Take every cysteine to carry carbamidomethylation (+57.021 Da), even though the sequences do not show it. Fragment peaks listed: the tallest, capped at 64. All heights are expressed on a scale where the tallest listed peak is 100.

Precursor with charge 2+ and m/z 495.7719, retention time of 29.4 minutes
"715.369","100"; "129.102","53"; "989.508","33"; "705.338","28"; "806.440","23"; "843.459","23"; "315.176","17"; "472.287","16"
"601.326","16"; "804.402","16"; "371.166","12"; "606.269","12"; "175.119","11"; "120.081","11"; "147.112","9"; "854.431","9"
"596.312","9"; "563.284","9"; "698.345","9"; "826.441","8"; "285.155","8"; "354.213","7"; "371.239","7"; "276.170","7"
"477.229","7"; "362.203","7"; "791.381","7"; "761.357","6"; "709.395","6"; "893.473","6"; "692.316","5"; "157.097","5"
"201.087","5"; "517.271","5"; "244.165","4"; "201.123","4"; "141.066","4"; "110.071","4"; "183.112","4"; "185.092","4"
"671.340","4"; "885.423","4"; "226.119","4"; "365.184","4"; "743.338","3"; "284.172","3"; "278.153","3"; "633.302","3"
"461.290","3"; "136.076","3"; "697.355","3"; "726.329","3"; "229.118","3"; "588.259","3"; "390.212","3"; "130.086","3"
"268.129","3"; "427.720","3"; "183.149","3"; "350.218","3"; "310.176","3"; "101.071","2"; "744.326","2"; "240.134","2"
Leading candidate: FKNETPVR (0.99)
Mods: none
Calculated mass: 989.5294 Da
Matched intensity: 36%
Observed mass: 989.529 Da
Stretches of unproven order: P6-V7
Matched peaks:
ion	m/z
immonium F	120.081
y1	175.119
b2	276.170
y3-NH3	354.213
y3	371.239
b3	390.212
y4	472.287
y5	601.326
y6-H2O	697.355
y6-NH3	698.345
y6	715.369
y7-NH3	826.441
y7	843.459
Likely co-fragmented peptide: NAVVEDSQK/2 at m/z 495.25, with y1 147.112, b3 285.155, y3 362.203, y4 477.229, y5 606.269, y6 705.338, y7 804.402

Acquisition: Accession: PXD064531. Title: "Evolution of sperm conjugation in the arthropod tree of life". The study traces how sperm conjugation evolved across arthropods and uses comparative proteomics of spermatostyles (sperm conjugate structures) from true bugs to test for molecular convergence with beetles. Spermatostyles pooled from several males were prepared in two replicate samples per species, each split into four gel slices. Sample conditions: organism: Cuerna striata; material: spermatostyles (pooled from several males); extract: SDS-PAGE gel slice, in-gel tryptic digest; fraction: gel slice 4. The protein sample was treated with trypsin for digestion. The experiment used Orbitrap Fusion Lumos as its mass spectrometer.